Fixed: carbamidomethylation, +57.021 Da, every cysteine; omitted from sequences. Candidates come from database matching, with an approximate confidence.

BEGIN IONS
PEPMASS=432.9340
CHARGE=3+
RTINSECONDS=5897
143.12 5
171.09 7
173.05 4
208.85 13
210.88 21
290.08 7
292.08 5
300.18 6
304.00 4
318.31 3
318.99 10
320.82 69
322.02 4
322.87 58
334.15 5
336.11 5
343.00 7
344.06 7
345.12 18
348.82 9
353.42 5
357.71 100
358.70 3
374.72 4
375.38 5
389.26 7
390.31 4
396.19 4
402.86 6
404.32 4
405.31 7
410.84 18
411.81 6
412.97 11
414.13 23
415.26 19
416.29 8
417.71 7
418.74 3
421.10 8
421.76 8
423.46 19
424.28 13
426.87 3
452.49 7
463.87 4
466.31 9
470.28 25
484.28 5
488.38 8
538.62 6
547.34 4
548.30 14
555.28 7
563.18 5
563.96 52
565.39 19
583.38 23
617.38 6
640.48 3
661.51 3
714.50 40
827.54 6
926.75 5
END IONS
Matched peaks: 143.12 -> a2+ | 171.09 -> b2+ | 348.82 -> y6-H2O++ | 357.71 -> y6++ | 375.38 -> y3+ | 414.13 -> y7++ | 463.87 -> y8++ | 470.28 -> b5+ | 488.38 -> y4+ | 547.34 -> b10++ | 563.96 -> y10++ | 565.39 -> b6-H2O+ | 583.38 -> b6+ | 617.38 -> y5+ | 714.50 -> y6+ | 827.54 -> y7+ | 926.75 -> y8+
Suggested sequence: AVSLVLPELK(+43.01)GK
Conf.: 0.85
Formula: C59H105N15O17
Theoretical neutral mass: 1295.7813 Da
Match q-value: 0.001
Protein's organism: Bacillus subtilis
Order not shown by the fragments: A1-V2, S3-L4, G11-K12

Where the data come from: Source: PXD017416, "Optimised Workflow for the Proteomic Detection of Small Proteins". The sample derives from Bacillus subtilis subsp. subtilis str. 168. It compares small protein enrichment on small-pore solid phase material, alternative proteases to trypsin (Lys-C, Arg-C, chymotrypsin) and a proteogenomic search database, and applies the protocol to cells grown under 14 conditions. Conditions of this sample: strain: 168 trp+; material: cells; extract: Lys-C digest; method: LTQ Orbitrap Elite, CID. Protein cleavage by trypsin. Fragmentation was carried out by CID. The fragment scans are low resolution (about ±0.5 m/z).